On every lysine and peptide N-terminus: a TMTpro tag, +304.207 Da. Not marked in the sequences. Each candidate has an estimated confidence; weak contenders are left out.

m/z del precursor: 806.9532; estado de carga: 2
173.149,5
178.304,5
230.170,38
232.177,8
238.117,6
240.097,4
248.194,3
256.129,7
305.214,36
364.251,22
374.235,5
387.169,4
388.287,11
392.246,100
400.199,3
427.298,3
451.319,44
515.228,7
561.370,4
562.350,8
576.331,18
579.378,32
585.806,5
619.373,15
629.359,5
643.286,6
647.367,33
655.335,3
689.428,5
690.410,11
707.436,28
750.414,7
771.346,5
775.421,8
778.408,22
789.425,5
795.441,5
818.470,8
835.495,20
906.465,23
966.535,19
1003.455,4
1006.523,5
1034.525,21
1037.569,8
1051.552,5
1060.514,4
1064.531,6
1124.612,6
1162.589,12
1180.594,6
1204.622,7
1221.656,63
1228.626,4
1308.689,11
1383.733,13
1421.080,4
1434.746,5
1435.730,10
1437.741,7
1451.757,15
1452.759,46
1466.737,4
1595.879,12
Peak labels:
y1+ +K	451.319
y2+ +Q	579.378
y3+ +Q	707.436
y4+ +Q	835.495
y5+ +M	966.535
y6+ +A	1037.569
y7+ +S	1124.612
y8+ +P	1221.656
b1+ +S	392.246
b3+ +PS	576.331
b4+ +A	647.367
b5+ +M	778.408
b6+ +Q	906.465
b7+ +Q	1034.525
b8+ +Q	1162.589
y2-H2O+	561.370
y2-NH3+	562.350
y3-H2O+	689.428
y3-NH3+	690.410
y4-NH3+	818.470
y8-NH3+	1204.622
b4-H2O+	629.359
a1+	364.251
a4+	619.373
a5+	750.414
a7+	1006.523
int PSA-H2O	238.117
int PSA	256.129
int PSAM	387.169
int PSAMQ	515.228
int PSAMQQ	643.286
intact tag	305.214
Peptide: SPSAMQQQK [high]
Formula: C56[13C]14H119N15[15N]4O21S; Bond coverage: 8 of 8; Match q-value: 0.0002; Protein match: TBC1 domain family member 4 (Tbc1d4, Q8BYJ6); Location: 794-802; Precursor neutral mass: 1611.892 Da

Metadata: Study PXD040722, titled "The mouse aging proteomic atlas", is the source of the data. The sample is from Mus musculus. Sample details: strain: C57BL/6J; genotype: wild type; mixed in run: ages 6, 15, 24 and 30 months. The protease used was trypsin. Data acquired on Orbitrap Fusion Lumos.